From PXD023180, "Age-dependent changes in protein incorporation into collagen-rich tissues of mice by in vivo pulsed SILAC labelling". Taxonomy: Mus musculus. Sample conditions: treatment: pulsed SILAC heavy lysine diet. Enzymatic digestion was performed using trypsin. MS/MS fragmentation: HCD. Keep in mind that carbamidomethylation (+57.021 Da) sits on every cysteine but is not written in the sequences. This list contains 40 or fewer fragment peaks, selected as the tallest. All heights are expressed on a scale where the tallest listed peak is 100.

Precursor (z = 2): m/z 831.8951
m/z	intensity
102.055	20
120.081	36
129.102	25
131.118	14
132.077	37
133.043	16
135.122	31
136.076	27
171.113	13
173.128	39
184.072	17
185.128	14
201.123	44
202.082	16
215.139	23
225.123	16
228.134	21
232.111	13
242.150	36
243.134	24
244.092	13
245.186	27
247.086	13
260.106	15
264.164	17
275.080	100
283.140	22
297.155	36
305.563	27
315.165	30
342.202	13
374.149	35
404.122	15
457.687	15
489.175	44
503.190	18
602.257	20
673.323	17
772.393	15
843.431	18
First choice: NCVDINECVLNSLL
Confidence in the match: 0.85
PTMs: only the fixed ones | Formula: C68H115N19O25S2 | Monoisotopic mass: 1661.7753 Da | Precursor error: +0.2 ppm | Intensity explained: 38% | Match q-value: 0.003 | Measured neutral mass: 1661.776 Da | Residues whose order the peaks leave open: N1-C2, N6-S12
Assigned peaks: imm. E (102.055), imm. C(cam) (133.043), y2 (245.186), a2 (247.086), b2 (275.080), internal LNS-H2O (297.155), internal LNS (315.165), b3 (374.149), internal NEC (404.122), b4 (489.175), internal NECV (503.190), b5 (602.257)